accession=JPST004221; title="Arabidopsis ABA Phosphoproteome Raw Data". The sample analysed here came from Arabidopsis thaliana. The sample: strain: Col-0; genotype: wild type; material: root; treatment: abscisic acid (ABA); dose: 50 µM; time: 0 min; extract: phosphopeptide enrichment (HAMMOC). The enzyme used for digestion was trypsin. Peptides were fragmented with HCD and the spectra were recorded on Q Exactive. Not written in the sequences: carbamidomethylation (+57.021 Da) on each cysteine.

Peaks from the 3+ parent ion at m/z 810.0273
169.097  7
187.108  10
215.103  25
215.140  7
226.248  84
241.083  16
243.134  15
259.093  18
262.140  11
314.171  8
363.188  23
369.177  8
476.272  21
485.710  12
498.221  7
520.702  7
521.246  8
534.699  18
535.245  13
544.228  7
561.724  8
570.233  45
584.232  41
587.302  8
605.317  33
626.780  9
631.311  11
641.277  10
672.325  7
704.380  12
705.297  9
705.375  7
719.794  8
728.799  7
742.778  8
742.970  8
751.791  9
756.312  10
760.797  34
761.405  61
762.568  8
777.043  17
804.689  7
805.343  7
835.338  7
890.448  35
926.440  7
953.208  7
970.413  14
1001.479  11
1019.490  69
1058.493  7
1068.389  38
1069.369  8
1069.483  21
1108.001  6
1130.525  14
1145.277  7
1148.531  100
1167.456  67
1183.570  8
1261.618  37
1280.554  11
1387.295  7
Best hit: VDVDDKS[Phospho]DNVIEEEGVELTDK
Confidence: 99%
Other candidates: n/a
PTMs: phosphorylation on S7 | Molecular formula: C97H159N24O46P | Precursor error: +0.9 ppm | Bond coverage: 15 of 20 | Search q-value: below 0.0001 | Observed mass: 2427.060 Da | Order not fixed by the main ion series: V1-D2, S7-N9, D20-K21
Matched peaks:
  262.140 y2
  363.188 y3
  476.272 y4
  605.317 y5
  704.380 y6
  761.405 y7
  890.448 y8
  1019.490 y9
  1148.531 y10
  1261.618 y11
  631.311 y11^2
  215.103 b2
  314.171 b3
  544.228 b5
  672.325 b6
  1068.389 b9
  534.699 b9^2
  1167.456 b10
  584.232 b10^2
  1280.554 b11
  705.297 b12^2
  587.302 y5-H2O
  1001.479 y9-H2O
  1130.525 y10-H2O
  1058.493 y19-H3PO4^2
  970.413 b9-H3PO4
  485.710 b9-H3PO4^2
  1069.483 b10-H3PO4
  535.245 b10-H3PO4^2
  187.108 a2
  215.140 internal LT
  241.083 internal EE-H2O
  243.134 internal IE
  259.093 internal EE